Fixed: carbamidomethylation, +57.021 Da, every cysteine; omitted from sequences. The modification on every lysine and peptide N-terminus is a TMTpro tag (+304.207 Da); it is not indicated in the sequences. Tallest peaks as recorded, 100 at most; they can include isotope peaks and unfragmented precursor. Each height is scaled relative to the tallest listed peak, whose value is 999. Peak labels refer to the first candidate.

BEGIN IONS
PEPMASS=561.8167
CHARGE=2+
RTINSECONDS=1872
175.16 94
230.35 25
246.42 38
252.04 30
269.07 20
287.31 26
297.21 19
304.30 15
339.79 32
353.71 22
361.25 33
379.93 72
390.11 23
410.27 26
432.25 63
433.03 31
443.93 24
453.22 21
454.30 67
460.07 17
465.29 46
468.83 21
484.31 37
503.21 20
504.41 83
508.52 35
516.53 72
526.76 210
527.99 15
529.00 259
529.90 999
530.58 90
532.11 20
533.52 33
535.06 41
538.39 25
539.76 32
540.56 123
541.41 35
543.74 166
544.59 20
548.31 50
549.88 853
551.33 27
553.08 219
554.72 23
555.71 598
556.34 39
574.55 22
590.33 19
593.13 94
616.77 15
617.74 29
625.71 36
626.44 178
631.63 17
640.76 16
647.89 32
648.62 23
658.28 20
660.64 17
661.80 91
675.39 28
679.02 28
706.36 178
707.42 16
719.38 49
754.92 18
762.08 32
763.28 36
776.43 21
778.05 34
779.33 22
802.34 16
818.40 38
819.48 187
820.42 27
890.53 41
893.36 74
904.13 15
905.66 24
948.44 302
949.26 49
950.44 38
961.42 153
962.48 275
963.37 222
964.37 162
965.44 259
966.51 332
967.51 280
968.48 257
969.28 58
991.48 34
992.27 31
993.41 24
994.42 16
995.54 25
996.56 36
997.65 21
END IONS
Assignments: 175.16 y1 +R, 361.25 y3 +GE, 432.25 y4 +A, 465.29 b1 +C, 819.48 b5, 948.44 b6 +E, 553.08 precursor-H2O++, 820.42 b5 isotope, 949.26 b6 isotope
Match: CLIAGER
Chance of being right: 90%
PTMs: only the fixed ones; Molecular formula: C41[13C]7H84N12[15N]2O14S; Theoretical neutral mass: 1121.6188 Da; Matched intensity: 11%; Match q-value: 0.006; From protein: Sodium/hydrogen exchanger 1 (SLC9A1, P19634); Residues: 561-567; Taxon: Homo sapiens; Measured neutral mass: 1121.619 Da

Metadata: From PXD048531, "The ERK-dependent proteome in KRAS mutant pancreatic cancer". The biological material was derived from Homo sapiens. The study maps ERK-dependent protein and phosphosite changes in KRAS mutant pancreatic cancer cell lines treated with the selective ERK1/2 inhibitor SCH772984 or DMSO for 1 and 24 h. Each cell line forms one TMTpro 16-plex set (quadruplicates per condition and time), fractionated by high-pH reversed phase and analysed for global proteome and Fe-NTA/TiO2-enriched phosphoproteome. Recorded for this sample: material: cultured cells; health: pancreatic ductal adenocarcinoma (KRAS mutant); extract: total peptides (global proteome); multiplexed conditions: SCH772984 1 uM vs vehicle (DMSO), 1 h and 24 h; fraction: 15. The proteins underwent trypsin digestion. Fragmentation was carried out by CID, with Orbitrap Fusion Lumos as the instrument. Low-resolution MS/MS; allow 0.5 m/z on fragment masses.